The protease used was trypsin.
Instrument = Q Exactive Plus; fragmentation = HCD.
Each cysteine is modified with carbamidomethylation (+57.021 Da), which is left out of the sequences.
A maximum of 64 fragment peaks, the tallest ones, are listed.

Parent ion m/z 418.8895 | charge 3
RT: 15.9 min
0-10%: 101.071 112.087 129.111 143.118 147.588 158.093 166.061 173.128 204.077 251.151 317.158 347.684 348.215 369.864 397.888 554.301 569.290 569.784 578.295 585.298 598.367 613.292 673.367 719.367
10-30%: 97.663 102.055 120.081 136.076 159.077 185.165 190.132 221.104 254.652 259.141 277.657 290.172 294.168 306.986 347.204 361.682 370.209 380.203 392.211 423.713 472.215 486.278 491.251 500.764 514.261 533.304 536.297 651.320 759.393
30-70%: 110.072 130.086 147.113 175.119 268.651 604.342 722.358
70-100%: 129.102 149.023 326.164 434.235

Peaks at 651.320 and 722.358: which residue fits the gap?
With a residue mass of 71.037, alanine (A) matches the gap of 71.038.

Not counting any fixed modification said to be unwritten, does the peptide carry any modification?
No modifications to list.

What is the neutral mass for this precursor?
Using (m/z − 1.00728) × 3, the mass is 1253.647 Da.

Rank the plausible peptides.
HRIEDAVSATR
Estimated confidence: confident

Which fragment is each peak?
102.055 -> imm(E), 110.072 -> imm(H), 112.087 -> imm(R-NH3), 147.588 -> b2²⁺, 158.093 -> y1-NH3, 159.077 -> int(SA), 175.119 -> y1, 259.141 -> y2-NH3, 268.651 -> b4²⁺, 294.168 -> b2, 317.158 -> b5-H2O²⁺, 326.164 -> b5²⁺, 347.204 -> y3, 361.682 -> b6²⁺, 434.235 -> y4, 514.261 -> int(RIED), 533.304 -> y5, 536.297 -> b4, 604.342 -> y6, 651.320 -> b5, 719.367 -> y7, 722.358 -> b6

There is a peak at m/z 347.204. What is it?
m/z 347.204 is due to y3, that is, the last 3 residues (ATR), charge 1+.

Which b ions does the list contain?
b2, b4, b5 and b6.